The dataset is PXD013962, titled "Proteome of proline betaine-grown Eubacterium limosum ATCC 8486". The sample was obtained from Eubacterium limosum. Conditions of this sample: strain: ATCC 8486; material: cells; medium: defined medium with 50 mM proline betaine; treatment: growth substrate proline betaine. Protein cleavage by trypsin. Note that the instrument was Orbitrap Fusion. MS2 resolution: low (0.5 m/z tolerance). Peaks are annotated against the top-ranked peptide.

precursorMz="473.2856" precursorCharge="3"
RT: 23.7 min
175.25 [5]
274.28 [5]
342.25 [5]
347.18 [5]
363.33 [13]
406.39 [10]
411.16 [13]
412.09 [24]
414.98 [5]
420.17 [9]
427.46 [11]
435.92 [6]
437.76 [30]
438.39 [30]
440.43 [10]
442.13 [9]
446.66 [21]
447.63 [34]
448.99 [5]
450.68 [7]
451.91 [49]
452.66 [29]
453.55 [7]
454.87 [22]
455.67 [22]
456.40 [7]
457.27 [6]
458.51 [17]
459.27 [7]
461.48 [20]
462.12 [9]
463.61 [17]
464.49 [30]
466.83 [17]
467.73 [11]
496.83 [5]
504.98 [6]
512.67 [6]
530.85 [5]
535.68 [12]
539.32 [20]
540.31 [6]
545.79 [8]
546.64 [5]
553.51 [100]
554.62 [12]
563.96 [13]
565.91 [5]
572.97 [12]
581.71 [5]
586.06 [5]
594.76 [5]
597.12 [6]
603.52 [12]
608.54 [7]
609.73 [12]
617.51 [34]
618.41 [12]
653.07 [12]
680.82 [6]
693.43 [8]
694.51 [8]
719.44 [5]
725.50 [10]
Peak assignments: 553.51 y9++ | 617.51 y10++ | 412.09 y10+++ | 455.67 y7++ | 539.32 y4 | 363.33 y5++ | 411.16 y3 | 563.96 b10-H2O++ | 572.97 b10++ | 653.07 y11++ | 440.43 b8++ | 725.50 y5 | 420.17 y6++ | 693.43 b7 | 540.31 y4 13C | 175.25 y1 | 274.28 y2
Best candidate: IAKPVALWQHVR
Conf.: very high
Next best: n/a
Mods: none
Calculated mass: 1416.8354 Da
Precursor error: -0.3 ppm
Intensity explained: 36%
Cleavages seen: 10 of 11
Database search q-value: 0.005
Residues whose order the peaks leave open: P4-V5